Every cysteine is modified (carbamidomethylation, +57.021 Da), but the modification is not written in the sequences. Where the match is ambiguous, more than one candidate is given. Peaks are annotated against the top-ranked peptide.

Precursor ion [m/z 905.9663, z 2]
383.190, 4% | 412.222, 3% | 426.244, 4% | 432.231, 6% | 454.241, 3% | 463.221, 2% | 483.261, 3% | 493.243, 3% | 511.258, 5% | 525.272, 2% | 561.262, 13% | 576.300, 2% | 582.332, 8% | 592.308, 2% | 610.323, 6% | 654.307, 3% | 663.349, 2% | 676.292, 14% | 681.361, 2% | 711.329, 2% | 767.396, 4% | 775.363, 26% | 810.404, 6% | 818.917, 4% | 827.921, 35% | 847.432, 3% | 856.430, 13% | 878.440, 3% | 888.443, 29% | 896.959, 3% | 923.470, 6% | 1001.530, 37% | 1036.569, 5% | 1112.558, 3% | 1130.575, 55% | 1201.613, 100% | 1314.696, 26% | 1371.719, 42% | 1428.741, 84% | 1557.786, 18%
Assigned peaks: 1201.613: y(11); 1428.741: y(14); 1130.575: y(10); 1371.719: y(13); 1001.530: y(9); 827.921: y(16)++; 888.443: y(8); 1314.696: y(12); 775.363: y(7); 1557.786: y(15); 676.292: y(6); 561.262: y(5); 856.430: y(17)++; 610.323: b(7); 810.404: b(9); 1036.569: b(11); 818.917: y(16)-H2O++; 383.190: b(4); 1112.558: y(10)-H2O; 896.959: parent-H2O++; 847.432: y(17)-H2O++; 592.308: b(7)-H2O; 681.361: b(8); 663.349: b(8)-H2O; 525.272: internal PEGGLA
Leading candidate: VGPEGGLAELIVDEAEGR - very high
Molecular formula: C77H127N21O29 | Calculated mass: 1809.9109 Da | Intensity explained: 91% | Cleavages seen: 13 of 17 | Measured neutral mass: 1809.918 Da

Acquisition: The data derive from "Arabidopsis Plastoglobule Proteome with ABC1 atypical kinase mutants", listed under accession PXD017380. Organism of origin: Arabidopsis thaliana. The study asks how loss of ABC1 atypical kinases changes the protein composition of chloroplast plastoglobules and thylakoids in Arabidopsis. Wild type and null mutants abc1k1, abc1k3 and abc1k6 were grown on soil, and plastoglobule and thylakoid proteins were separated on two gels (biological replicates). Each lane was cut into gel slices and analysed by label-free LC-MS/MS. Sample details: strain: Col-0; time: 2.5 weeks growth; medium: soil, 16 hour photoperiod. The digest was prepared with trypsin. The experiment used Q Exactive as its mass spectrometer.